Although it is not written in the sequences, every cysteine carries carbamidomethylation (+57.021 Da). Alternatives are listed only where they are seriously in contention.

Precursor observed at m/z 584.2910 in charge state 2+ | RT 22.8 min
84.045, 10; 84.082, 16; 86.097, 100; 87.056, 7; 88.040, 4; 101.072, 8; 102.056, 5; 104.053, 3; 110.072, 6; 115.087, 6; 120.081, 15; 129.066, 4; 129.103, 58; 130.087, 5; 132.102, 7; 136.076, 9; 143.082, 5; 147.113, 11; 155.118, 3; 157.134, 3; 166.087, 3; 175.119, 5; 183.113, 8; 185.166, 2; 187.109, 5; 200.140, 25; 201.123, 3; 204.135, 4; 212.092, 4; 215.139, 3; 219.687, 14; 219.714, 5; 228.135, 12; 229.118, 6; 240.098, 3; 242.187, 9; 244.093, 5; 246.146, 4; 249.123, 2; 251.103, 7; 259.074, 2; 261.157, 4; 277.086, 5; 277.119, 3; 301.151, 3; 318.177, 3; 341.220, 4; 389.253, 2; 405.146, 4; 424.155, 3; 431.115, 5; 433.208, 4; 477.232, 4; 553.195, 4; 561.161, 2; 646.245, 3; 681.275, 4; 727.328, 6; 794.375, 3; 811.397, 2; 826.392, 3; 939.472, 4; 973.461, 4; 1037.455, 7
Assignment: IKFEM(+15.99)EQNL
Estimated probability: 65%
Other candidates: none in contention
Observed mass: 1166.567 Da
Fragment matches: 84.045 immonium E-H2O | 84.082 immonium K-NH3 | 86.097 immonium L/I | 87.056 immonium N | 101.072 immonium Q | 102.056 immonium E | 104.053 immonium M | 120.081 immonium F | 132.102 y1 | 228.135 y2-H2O | 229.118 y2-NH3 | 242.187 b2 | 246.146 y2 | 389.253 b3 | 405.146 int M(+15.99)EQ | 424.155 int FEM(+15.99) | 553.195 int FEM(+15.99)E | 794.375 b6 | 1037.455 y8-NH3

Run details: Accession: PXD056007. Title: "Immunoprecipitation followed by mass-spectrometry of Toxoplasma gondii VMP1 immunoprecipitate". Species sampled: Toxoplasma gondii RH. Conditions of this sample: strain: RH TIR1; material: tachyzoites grown in human foreskin fibroblasts; genotype: parental (RHTIR1); treatment: no auxin (IAA); time: 48 h post-infection; extract: anti-HA immunoprecipitate. For digestion, trypsin was used. Fragment spectra were generated by HCD and measured on Q Exactive HF.